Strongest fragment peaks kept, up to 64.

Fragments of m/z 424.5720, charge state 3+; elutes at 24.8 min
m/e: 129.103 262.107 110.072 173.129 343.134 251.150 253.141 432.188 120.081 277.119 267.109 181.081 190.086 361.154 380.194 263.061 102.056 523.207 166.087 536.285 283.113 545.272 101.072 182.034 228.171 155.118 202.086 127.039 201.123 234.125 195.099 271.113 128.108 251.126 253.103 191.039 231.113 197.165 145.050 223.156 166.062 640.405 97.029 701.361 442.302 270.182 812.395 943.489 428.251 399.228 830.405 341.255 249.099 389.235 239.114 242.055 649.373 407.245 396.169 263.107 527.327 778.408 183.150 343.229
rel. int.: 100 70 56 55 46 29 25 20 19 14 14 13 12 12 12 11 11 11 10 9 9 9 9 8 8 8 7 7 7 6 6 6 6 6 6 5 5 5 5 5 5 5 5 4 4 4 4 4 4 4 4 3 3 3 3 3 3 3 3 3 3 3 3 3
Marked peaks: 166.09: y1 +F | 432.19: y3 +HE | 545.27: y4 +L | 701.36: y6 +GV | 830.41: y7 +E | 943.49: y8 +I | 201.12: b2 +TV | 442.30: b4 +KI | 277.12: y2-H2O | 812.40: y7-H2O | 173.13: a2 | 270.18: internal-GVL | 341.26: internal-VKI | 380.19: internal-LHE | 428.25: internal-KIEG | 102.06: imm E | 110.07: imm H | 120.08: imm F
Candidate peptides:
1. TVKIEGVLHEF, very strong, 99%
Formula: C59H94N14O17
Share of listed intensity explained: 32%
Backbone bonds with an ion: 7 of 10
From protein: DNA-directed RNA polymerase subunit alpha (rpoA, A0A0K2G9L2)
Location: 60-70
Organism: Nitrospira moscoviensis
Observed mass: 1270.694 Da
Peptide ends: one end was not made by the enzyme
Order not fixed by the main ion series: T1-V2, G6-V7, H9-E10

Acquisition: Source organism: Nitrospira moscoviensis. The sample: strain: M-1; genome: NZ_CP011801.1; material: cells; medium: NOB mineral salts medium with nitrite; setting: membrane bioreactor, steady state; extract: membrane protein fraction (DDM solubilised). Digested with chymotrypsin. Instrument | Q Exactive.